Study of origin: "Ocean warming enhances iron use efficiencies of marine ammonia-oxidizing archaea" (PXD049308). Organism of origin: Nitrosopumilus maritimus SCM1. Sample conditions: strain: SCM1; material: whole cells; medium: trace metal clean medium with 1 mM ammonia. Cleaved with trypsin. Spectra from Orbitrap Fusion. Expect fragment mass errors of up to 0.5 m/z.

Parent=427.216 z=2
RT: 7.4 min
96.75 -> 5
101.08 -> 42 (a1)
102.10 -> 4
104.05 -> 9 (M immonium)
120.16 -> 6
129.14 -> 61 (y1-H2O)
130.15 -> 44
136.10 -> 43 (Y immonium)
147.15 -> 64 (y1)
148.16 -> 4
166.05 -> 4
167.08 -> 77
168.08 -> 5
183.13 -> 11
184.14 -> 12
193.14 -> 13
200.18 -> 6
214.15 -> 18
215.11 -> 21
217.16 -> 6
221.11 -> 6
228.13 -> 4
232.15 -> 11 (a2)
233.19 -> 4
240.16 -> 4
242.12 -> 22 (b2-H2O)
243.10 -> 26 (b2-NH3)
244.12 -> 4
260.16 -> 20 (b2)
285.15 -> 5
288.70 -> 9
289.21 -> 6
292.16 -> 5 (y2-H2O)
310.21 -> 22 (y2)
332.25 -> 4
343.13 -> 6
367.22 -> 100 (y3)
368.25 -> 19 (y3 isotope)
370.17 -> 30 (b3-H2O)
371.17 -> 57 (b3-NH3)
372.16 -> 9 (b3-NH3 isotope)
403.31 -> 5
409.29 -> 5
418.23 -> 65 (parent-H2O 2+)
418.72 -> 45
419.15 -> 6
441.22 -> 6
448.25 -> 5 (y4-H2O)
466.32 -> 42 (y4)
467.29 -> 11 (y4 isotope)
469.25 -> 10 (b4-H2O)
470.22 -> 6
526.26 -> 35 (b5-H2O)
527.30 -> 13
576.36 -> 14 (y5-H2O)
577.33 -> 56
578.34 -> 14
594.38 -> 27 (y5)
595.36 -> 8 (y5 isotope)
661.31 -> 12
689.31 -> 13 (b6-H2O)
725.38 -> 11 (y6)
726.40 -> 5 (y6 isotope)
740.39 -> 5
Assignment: QMQVGYK, 99%
PTMs: none
Calculated monoisotopic mass: 852.4164 Da
Share of listed intensity explained: 63%
Cleavages seen: 6 of 6
Protein: Vinylacetyl-CoA Delta-isomerase (Nmar_0207, A9A1Y2)
Position in protein: 467-473
Neutral mass: 852.417 Da
Order not fixed by the main ion series: none